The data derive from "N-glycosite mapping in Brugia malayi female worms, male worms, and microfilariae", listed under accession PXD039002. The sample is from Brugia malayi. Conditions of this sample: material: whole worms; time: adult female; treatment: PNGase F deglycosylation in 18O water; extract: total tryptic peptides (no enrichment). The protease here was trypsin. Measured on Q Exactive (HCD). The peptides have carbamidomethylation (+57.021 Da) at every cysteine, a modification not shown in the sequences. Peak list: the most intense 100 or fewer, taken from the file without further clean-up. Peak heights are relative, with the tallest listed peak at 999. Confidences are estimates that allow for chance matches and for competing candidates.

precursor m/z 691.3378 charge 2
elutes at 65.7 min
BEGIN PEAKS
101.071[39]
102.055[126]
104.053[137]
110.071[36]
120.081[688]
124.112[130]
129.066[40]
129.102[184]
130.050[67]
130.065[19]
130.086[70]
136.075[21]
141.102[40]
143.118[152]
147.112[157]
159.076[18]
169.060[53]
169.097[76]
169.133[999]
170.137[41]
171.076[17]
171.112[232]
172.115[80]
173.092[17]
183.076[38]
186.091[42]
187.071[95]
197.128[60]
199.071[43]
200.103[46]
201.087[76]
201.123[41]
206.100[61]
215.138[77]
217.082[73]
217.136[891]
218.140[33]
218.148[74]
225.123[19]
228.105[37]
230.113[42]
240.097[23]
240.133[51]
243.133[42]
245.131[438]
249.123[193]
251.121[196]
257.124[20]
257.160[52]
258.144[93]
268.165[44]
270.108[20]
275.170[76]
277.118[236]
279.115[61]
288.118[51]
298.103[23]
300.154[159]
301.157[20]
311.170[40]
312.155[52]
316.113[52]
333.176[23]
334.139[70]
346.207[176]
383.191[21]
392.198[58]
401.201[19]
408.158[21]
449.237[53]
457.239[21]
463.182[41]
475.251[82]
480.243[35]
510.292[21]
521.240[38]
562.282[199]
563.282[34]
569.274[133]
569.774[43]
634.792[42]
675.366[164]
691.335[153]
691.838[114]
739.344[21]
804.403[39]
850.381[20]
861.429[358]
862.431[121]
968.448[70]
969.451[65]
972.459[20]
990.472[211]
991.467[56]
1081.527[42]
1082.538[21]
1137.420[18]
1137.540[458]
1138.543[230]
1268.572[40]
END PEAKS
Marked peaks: imm. Q 101.071; imm. E 102.055; imm. M 104.053; imm. F 120.081; y1-H2O 129.102; y1-NH3 130.086; y1 147.112; EG-CO internal 159.076; EG-H2O internal 169.060; EA-CO internal 173.092; EA-H2O internal 183.076; EG internal 187.071; SE-H2O internal 199.071; AQ internal 200.103; EA internal 201.087; LS internal 201.123; EL-CO internal 215.138; SE internal 217.082; a2 217.136; a2 iso1 218.140; EL-H2O internal 225.123; EL internal 243.133; b2 245.131; FE-CO internal 249.123; MF-CO internal 251.121; y2-H2O 257.160; y2-NH3 258.144; SEA-H2O internal 270.108; y2 275.170; FE internal 277.118; MF internal 279.115; SEA internal 288.118; EGE-H2O internal 298.103; GEL internal 300.154; GEL internal iso1 301.157; EGE internal 316.113; FEG internal 334.139; y3 346.207; b3 392.198; LSEA internal 401.201; MFE internal 408.158; y4-H2O 457.239; FEGE internal 463.182; y4 475.251; b4 521.240; y5 562.282; y5 iso1 563.282; y10^2 569.274; y10^2 iso1 569.774; y11^2 634.792; y6 675.366; parent^2 691.335; parent^2 iso1 691.838; y7 804.403; y8 861.429; y8 iso1 862.431; y9-H2O 972.459; y9 990.472; y9 iso1 991.467; y10 1137.540; y10 iso1 1138.543; y11 1268.572
Peptide matches: {"IMFEGELSEAQK": "high"}
Chemical formula: C60H96N14O21S
Mass error: +1.1 ppm
Explained intensity: 72%
Cleavages seen: 11 of 11
Residues the ladder does not order: none